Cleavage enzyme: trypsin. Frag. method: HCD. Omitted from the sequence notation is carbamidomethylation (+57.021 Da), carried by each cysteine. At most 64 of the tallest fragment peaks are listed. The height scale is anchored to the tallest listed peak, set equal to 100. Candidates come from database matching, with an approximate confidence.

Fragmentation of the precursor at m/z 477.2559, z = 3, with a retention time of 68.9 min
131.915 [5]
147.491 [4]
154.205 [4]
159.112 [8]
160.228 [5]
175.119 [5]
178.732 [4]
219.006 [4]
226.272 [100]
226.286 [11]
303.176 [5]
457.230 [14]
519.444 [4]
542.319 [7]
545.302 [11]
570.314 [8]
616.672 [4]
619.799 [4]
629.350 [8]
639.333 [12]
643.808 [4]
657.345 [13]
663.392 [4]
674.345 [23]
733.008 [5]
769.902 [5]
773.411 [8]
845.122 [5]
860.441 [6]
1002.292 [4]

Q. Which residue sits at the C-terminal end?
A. Arginine, written R.

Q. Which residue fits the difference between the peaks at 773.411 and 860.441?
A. The two peaks differ by 87.030; this matches serine (S), residue mass 87.032.

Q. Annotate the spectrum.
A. y1 +R = 175.119, y2 +Q = 303.176, y4 +EL = 545.302, y5 +E = 674.345, y6 +V = 773.411, y7 +S = 860.441, b4 = 457.230, b5 +L = 570.314, b6 +S = 657.345, b6-H2O = 639.333, a5 = 542.319, a6 = 629.350

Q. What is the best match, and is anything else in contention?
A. RGWGLSVEELQR (confidence 0.99)

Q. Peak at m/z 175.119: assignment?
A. What appears at m/z 175.119 is y1, namely the last residue (R), charge 1+.